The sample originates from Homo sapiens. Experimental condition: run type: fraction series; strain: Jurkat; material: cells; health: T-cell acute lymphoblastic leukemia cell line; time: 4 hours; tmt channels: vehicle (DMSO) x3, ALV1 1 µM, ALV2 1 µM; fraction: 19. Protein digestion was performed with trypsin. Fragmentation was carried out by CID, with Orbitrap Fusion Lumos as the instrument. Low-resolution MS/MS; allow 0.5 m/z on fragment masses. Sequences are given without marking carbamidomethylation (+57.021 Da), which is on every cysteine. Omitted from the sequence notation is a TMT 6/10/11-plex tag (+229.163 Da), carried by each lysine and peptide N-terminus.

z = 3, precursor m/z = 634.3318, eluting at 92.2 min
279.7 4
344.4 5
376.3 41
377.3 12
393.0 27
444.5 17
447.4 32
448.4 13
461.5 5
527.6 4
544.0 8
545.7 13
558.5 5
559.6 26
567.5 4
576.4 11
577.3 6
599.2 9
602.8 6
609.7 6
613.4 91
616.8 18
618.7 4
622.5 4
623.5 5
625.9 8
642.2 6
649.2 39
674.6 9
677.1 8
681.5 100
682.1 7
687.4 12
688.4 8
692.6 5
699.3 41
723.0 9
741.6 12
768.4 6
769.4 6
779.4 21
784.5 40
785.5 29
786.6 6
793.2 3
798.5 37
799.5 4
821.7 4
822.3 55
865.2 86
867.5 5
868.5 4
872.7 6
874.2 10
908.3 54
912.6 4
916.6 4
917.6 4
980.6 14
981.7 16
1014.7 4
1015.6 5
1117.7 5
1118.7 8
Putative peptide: LDM[Oxidation]YVLHPPSAGAER 98%
Modifications: oxidation on M3
Explained intensity: 17%
Backbone bonds with an ion: 6 of 14
Protein: Microtubule-associated protein 1S (MAP1S, Q66K74)
Species: Homo sapiens
Precursor neutral mass: 1899.974 Da
Residues whose order the peaks leave open: L1-M3, P9-R15
Fragment assignments: y7++ 344.4; y8++ 393.0; y9++ 461.5; b7++ 559.6; y11++ 567.5; y12++ 649.2; y7 687.4; b4 768.4; y8 784.5; b5 867.5; b6 980.6; b7 1117.7